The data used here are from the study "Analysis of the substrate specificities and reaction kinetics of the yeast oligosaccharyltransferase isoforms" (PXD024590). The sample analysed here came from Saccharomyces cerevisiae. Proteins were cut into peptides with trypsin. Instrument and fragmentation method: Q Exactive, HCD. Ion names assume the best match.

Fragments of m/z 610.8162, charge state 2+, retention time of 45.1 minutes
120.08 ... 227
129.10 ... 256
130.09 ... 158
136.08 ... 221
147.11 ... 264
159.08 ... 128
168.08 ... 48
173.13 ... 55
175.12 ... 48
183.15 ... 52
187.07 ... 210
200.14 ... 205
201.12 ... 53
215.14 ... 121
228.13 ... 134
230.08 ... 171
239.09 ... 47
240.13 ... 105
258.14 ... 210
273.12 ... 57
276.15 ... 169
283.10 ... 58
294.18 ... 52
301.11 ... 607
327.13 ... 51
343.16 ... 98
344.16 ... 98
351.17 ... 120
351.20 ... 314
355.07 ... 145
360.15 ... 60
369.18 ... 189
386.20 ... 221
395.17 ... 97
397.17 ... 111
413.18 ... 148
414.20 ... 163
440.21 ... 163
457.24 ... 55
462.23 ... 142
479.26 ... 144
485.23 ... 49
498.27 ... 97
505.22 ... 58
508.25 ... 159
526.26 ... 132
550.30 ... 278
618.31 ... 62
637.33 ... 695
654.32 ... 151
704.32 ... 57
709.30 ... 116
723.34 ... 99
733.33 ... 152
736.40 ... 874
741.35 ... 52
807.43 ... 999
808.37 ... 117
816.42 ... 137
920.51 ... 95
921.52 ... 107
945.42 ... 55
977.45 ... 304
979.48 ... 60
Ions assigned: 807.43 = y(8), 736.40 = y(7), 637.33 = y(6), 301.11 = b(3), 351.20 = y(3), 550.30 = y(5), 147.11 = y(1), 129.10 = y(1)-H2O, 120.08 = Imm-F, 386.20 = a(4), 258.14 = int. AVS, 187.07 = b(2), 200.14 = int. NL-CO, 230.08 = int. DN, 414.20 = b(4), 130.09 = y(1)-NH3, 479.26 = y(4), 462.23 = y(4)-NH3, 228.13 = int. NL, 159.08 = a(2), 397.17 = b(4)-NH3, 921.52 = y(9) 13C, 240.13 = int. AVS-H2O, 344.16 = int. SAQG, 343.16 = int. DNL, 920.51 = y(9), 283.10 = b(3)-H2O, 273.12 = a(3), 457.24 = a(5), 294.18 = y(2), 485.23 = b(5)
Leading candidate: ADNLAVSAQGFK
Match probability: 0.99
Elemental formula: C53H85N15O18; Error: -1.5 ppm; Intensity explained: 67%; Backbone bonds with an ion: 10 of 11; Taxon: Saccharomyces cerevisiae; Measured neutral mass: 1219.618 Da; Order taken from the database: A1-D2